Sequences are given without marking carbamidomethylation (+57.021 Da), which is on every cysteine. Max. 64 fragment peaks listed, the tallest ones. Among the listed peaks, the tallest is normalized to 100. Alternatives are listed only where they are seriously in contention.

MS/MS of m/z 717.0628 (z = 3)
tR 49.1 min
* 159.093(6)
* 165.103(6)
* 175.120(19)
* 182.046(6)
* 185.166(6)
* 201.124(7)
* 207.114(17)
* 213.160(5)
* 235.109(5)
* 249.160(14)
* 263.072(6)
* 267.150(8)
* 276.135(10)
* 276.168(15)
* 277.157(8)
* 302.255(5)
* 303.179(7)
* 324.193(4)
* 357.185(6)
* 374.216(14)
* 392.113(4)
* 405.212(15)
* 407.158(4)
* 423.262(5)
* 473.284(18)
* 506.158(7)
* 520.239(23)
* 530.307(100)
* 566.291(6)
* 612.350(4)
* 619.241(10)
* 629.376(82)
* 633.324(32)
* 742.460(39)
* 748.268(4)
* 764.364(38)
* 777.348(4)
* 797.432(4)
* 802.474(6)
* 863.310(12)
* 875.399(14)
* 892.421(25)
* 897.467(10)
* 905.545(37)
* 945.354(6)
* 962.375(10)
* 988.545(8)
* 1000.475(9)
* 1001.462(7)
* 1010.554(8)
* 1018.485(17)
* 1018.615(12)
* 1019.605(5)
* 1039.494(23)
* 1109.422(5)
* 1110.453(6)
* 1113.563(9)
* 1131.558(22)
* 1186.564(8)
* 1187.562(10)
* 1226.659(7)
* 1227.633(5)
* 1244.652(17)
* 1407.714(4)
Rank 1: SFGDLQEQLLLYIVGVAQR
Match probability: 0.99
Precursor error: +4.0 ppm
Bonds covered: 14 of 18
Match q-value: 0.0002
Protein's organism: Equus caballus
Observed mass: 2148.167 Da
Annotated peaks:
175.12	y1
303.18	y2
374.22	y3
473.28	y4
530.31	y5
629.38	y6
742.46	y7
1018.62	y9
235.11	b2
407.16	b4
520.24	b5
777.35	b7
1018.49	b9
1131.56	b10
1244.65	b11
1407.71	b12
357.19	y3-NH3
612.35	y6-NH3
1000.48	b9-H2O
1001.46	b9-NH3
1113.56	b10-H2O
1226.66	b11-H2O
1227.63	b11-NH3
207.11	a2
185.17	internal-IV-CO
213.16	internal-IV
249.16	internal-LY-CO
277.16	internal-LY

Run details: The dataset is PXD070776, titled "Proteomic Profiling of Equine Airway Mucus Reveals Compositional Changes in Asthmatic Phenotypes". The sample material stems from Equus caballus. The sample: material: airway mucus from bronchoalveolar lavage fluid; extract: Alcian Blue precipitated mucus pellet, FASP tryptic digest. The protease used was trypsin. Acquired on Q Exactive HF with HCD.